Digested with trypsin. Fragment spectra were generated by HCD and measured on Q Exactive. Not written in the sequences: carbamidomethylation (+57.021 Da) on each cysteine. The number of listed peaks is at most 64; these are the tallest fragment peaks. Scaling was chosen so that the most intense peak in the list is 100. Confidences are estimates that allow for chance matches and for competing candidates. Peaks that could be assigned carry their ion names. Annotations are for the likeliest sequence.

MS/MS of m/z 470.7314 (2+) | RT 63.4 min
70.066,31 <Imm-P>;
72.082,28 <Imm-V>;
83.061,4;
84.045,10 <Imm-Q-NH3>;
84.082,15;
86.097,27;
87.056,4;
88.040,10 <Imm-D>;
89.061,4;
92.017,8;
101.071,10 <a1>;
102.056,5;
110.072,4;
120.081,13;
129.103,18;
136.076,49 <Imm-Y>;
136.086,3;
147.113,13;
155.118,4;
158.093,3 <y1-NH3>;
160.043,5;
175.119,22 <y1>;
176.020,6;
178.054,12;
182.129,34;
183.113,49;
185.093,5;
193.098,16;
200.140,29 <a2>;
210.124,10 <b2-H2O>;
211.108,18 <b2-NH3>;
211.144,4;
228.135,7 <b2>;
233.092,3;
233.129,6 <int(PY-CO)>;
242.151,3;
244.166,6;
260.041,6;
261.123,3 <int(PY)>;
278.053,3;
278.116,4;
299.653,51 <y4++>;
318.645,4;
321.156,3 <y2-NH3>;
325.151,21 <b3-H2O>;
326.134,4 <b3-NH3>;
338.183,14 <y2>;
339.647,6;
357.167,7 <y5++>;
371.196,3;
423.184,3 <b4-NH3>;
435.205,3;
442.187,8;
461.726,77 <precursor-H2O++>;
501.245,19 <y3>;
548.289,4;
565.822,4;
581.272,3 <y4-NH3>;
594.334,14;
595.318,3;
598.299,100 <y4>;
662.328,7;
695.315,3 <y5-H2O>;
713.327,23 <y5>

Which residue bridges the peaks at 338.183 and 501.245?
Gap: 163.062 | Match: tyrosine (Y) | Residue mass: 163.063

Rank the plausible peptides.
QVDPYYR - very strong

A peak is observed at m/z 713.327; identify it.
The m/z 713.327 peak is y5, meaning the last 5 residues (DPYYR), charge 1+.

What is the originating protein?
Dolichyl-diphosphooligosaccharide--protein glycosyltransferase subunit WBP1 (WBP1, P33767), residues 318 to 324.